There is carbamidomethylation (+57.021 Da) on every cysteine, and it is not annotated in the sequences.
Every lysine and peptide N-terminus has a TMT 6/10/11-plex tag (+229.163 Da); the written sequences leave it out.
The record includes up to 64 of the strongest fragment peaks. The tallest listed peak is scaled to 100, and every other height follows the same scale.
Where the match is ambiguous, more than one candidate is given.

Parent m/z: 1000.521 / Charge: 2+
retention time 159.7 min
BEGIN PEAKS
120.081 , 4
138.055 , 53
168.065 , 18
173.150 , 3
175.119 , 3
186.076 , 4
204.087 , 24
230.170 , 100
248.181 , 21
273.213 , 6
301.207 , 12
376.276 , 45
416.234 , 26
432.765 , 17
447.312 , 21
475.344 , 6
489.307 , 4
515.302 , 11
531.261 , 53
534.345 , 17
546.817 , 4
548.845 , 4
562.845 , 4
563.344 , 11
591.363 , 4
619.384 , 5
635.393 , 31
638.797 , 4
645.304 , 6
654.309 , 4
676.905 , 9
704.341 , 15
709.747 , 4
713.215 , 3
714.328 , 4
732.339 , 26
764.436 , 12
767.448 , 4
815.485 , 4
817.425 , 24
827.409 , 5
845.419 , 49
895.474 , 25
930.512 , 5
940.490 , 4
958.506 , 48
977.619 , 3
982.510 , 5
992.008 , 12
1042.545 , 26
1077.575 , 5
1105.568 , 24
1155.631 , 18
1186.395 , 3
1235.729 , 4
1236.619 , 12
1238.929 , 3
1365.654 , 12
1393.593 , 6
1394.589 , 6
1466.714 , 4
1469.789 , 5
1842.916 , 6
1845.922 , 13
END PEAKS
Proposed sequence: ADDNSLLFMETSAK (confident, 99%)
Molecular formula: C81[13C]8H144N18[15N]2O29S | Explained intensity: 70% | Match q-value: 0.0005 | Measured neutral mass: 1999.027 Da | Specificity: one end was not made by the enzyme | Order not shown by the fragments: none
Identified fragments:
BEGIN PEAKS
120.081 , 4 [imm F]
138.055 , 53 [unknown]
168.065 , 18 [unknown]
173.150 , 3 [unknown]
175.119 , 3 [unknown]
186.076 , 4 [unknown]
204.087 , 24 [unknown]
230.170 , 100 [intact tag]
248.181 , 21 [unknown]
273.213 , 6 [a1]
301.207 , 12 [b1]
376.276 , 45 [y1]
416.234 , 26 [b2]
432.765 , 17 [unknown]
447.312 , 21 [y2]
475.344 , 6 [unknown]
489.307 , 4 [unknown]
515.302 , 11 [unknown]
531.261 , 53 [b3]
534.345 , 17 [y3]
546.817 , 4 [unknown]
548.845 , 4 [unknown]
562.845 , 4 [unknown]
563.344 , 11 [unknown]
591.363 , 4 [unknown]
619.384 , 5 [unknown]
635.393 , 31 [y4]
638.797 , 4 [unknown]
645.304 , 6 [b4]
654.309 , 4 [unknown]
676.905 , 9 [unknown]
704.341 , 15 [a5]
709.747 , 4 [unknown]
713.215 , 3 [unknown]
714.328 , 4 [b5-H2O]
732.339 , 26 [b5]
764.436 , 12 [y5]
767.448 , 4 [unknown]
815.485 , 4 [unknown]
817.425 , 24 [a6]
827.409 , 5 [b6-H2O]
845.419 , 49 [b6]
895.474 , 25 [y6]
930.512 , 5 [a7]
940.490 , 4 [b7-H2O]
958.506 , 48 [b7]
977.619 , 3 [unknown]
982.510 , 5 [unknown]
992.008 , 12 [prec-NH3++]
1042.545 , 26 [y7]
1077.575 , 5 [a8]
1105.568 , 24 [b8]
1155.631 , 18 [y8]
1186.395 , 3 [unknown]
1235.729 , 4 [unknown]
1236.619 , 12 [b9]
1238.929 , 3 [unknown]
1365.654 , 12 [b10]
1393.593 , 6 [unknown]
1394.589 , 6 [unknown]
1466.714 , 4 [b11]
1469.789 , 5 [y11]
1842.916 , 6 [unknown]
1845.922 , 13 [unknown]
END PEAKS

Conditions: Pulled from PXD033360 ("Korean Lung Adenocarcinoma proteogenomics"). The sample under study is from Homo sapiens. Sample details: material: lung tissue; clinical group: never-smoker lung adenocarcinoma without EGFR or ALK alteration; extract: tryptic peptides, high-pH reversed-phase fraction, global proteome; fraction: 9. Digestion enzyme: trypsin. Acquired on Q Exactive with HCD.